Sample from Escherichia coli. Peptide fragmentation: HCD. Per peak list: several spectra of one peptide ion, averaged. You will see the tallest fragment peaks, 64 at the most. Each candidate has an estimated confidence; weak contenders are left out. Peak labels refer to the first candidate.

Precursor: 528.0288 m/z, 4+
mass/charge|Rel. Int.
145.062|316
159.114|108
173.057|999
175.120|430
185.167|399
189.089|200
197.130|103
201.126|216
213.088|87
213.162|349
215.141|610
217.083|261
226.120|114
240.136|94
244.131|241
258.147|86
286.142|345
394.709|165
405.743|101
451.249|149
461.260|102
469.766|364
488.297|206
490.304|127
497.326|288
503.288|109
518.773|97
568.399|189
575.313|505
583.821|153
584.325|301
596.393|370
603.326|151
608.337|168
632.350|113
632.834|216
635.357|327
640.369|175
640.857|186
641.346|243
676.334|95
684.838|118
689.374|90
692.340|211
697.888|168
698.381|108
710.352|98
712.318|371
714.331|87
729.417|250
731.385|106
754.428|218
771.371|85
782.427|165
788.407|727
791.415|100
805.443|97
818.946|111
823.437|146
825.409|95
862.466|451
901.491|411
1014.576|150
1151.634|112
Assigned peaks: {"y1 +R": 175.120, "y4 +NAK": 488.297, "y5 +D": 603.326, "y6 +Q": 731.385, "y7 +G": 788.407, "y7^2": 394.709, "y8 +I": 901.491, "y8^2": 451.249, "y9 +I": 1014.576, "y10 +H": 1151.634, "y11^2 +K": 640.369, "y12^2 +D": 697.888, "y13^2 +L": 754.428, "y13^3": 503.288, "y14^2 +E": 818.946, "y15^2 +S": 862.466, "y15^3": 575.313, "y16^3 +V": 608.337, "y12-17^2": 689.374, "y12^2 isotope": 698.381}
Rank 1: E[Carboxy]IVSELDKHIIGQDNAKR - very high, 98%
Mods: carboxylation on E1; Intensity explained: 33%; Protein's organism: Escherichia coli